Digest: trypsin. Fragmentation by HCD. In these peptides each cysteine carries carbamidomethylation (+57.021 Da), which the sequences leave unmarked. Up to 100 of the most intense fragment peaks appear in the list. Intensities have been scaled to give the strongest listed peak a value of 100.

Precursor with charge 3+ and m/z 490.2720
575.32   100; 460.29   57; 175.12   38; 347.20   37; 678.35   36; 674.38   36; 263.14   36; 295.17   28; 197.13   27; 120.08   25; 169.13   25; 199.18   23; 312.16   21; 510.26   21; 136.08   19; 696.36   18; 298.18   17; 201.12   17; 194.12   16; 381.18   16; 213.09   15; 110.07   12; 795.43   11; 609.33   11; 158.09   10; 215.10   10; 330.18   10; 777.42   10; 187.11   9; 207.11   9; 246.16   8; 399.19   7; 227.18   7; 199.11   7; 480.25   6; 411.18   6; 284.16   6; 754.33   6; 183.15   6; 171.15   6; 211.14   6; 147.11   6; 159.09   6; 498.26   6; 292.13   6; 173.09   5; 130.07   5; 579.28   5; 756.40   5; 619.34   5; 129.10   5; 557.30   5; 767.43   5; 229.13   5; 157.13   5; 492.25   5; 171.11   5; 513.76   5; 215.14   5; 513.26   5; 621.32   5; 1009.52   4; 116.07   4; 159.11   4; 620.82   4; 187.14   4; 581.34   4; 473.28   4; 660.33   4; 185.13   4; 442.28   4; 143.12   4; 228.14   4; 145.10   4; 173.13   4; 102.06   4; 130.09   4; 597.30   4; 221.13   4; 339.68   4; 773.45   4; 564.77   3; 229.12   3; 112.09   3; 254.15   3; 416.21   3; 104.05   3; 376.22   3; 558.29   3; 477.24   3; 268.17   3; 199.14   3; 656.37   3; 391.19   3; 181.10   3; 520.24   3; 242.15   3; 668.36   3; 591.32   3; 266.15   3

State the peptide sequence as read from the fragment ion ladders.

Precursor m/z = 490.2720, charge = 3+, neutral mass = 1467.794 Da.

y-ion series, C-terminus onward, starting at 19.018 (water plus a proton):
y1 175.12: +156.10 = R
y2 246.16: +71.04 = A
y3 347.20: +101.04 = T
y4 460.29: +113.09 = L/I
y5 575.32: +115.03 = D
y6 674.38: +99.06 = V
y7 773.45: +99.07 = V
Last y ion to whole peptide (MH+): 695.35 = a gap, not read here

b ions: N-terminus first, starting mass one proton (1.007):
b2 197.13: +196.12 = possibly P + V
b3 298.18: +101.05 = T
b5 510.26: +212.08 = possibly D + P
b6 609.33: +99.07 = V
b7 696.36: +87.03 = S
b8 795.43: +99.07 = V
b10 1009.52: +214.09 = possibly D + V

Combined: <gap 196.12>T<gap 212.08>VSVVDLTAR. These steps give only the mass of each gap. Mass does not tell L from I, so L stands for either.

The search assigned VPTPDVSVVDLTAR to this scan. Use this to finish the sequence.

- VP: calculated 196.121, observed 196.12
- PD: calculated 212.080, observed 212.08
The peptide's calculated mass is 1467.793 Da.

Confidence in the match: very strong
Interpreted peaks:
112.09 R-NH3 immonium
145.10 int. TA-CO
158.09 y1-NH3
159.11 int. VS-CO
169.13 a2
171.11 int. PT-CO
171.15 int. VV-CO
173.09 int. TA
175.12 y1
181.10 int. PT-H2O
187.11 int. VS
187.14 int. LT-CO
197.13 b2
199.11 int. PT
199.14 int. VV
201.12 int. DL-CO
213.09 int. PD
215.10 int. DV
215.14 int. LT
229.12 int. DL
229.13 y2-NH3
246.16 y2
298.18 b3
312.16 int. PDV
330.18 y3-NH3
347.20 y3
399.19 int. PDVS
442.28 y4-H2O
460.29 y4
492.25 b5-H2O
498.26 int. PDVSV
510.26 b5
557.30 y5-H2O
558.29 y5-NH3
575.32 y5
591.32 b6-H2O
609.33 b6
656.37 y6-H2O
668.36 a7
674.38 y6
678.35 b7-H2O
696.36 b7
767.43 a8
773.45 y7
777.42 b8-H2O
795.43 b8
1009.52 b10